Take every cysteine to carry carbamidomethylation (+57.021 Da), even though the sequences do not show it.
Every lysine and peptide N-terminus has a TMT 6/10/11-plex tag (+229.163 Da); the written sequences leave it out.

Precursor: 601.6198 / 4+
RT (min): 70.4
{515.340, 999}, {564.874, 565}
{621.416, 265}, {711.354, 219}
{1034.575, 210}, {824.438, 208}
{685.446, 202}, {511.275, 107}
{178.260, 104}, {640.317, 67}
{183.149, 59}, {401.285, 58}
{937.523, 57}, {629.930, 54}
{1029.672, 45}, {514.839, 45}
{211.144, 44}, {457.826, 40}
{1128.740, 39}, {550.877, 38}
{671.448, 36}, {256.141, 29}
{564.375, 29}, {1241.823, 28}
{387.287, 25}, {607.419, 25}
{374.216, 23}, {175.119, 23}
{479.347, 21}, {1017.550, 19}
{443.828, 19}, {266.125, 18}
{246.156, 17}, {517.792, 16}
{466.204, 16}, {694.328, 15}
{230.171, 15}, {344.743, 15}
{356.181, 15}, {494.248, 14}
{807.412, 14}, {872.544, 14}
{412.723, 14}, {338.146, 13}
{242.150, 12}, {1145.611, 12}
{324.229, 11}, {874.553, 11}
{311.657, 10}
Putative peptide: KTLIDVLQPLIAEHQAR (99%)
Chemical formula: C103[13C]8H189N27[15N]2O29
Calculated monoisotopic mass: 2402.4415 Da
Error: +3.6 ppm
Share of listed intensity explained: 90%
Bonds covered: 15 of 16
Measured neutral mass: 2402.450 Da
Stretches of unproven order: K1-T2
Peak assignments:
{515.340, 999} = b5++, {564.874, 565} = b6++
{621.416, 265} = b7++, {711.354, 219} = y6
{1034.575, 210} = y9, {824.438, 208} = y7
{685.446, 202} = b8++, {511.275, 107} = y4
{178.260, 104} = unknown, {640.317, 67} = y5
{183.149, 59} = internal PL-CO, {401.285, 58} = b3++
{937.523, 57} = y8, {629.930, 54} = unknown
{1029.672, 45} = b5, {514.839, 45} = unknown
{211.144, 44} = internal PL, {457.826, 40} = b4++
{1128.740, 39} = b6, {550.877, 38} = unknown
{671.448, 36} = b2-NH3, {256.141, 29} = y4++
{564.375, 29} = unknown, {1241.823, 28} = b7
{387.287, 25} = unknown, {607.419, 25} = unknown
{374.216, 23} = y3, {175.119, 23} = y1
{479.347, 21} = unknown, {1017.550, 19} = y9-NH3
{443.828, 19} = unknown, {266.125, 18} = internal HQ
{246.156, 17} = y2, {517.792, 16} = y9++
{466.204, 16} = internal AEHQ, {694.328, 15} = y6-NH3
{230.171, 15} = cleaved tag, {344.743, 15} = b2++
{356.181, 15} = y6++, {494.248, 14} = y4-NH3
{807.412, 14} = y7-NH3, {872.544, 14} = unknown
{412.723, 14} = y7++, {338.146, 13} = internal AEH
{242.150, 12} = internal LQ, {1145.611, 12} = y10-NH3
{324.229, 11} = internal PLI, {874.553, 11} = unknown
{311.657, 10} = y5-H2O++

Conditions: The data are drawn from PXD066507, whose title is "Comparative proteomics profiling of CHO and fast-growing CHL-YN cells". Derived from Cricetulus griseus. Recorded for this sample: tmt channels: CHO-K1-IgG cells, CHL-YN-IgG cells, lung tissue (triplicates); fraction: 23. Enzymatic digestion was performed using trypsin. Fragmentation: HCD; instrument: Orbitrap Fusion Lumos.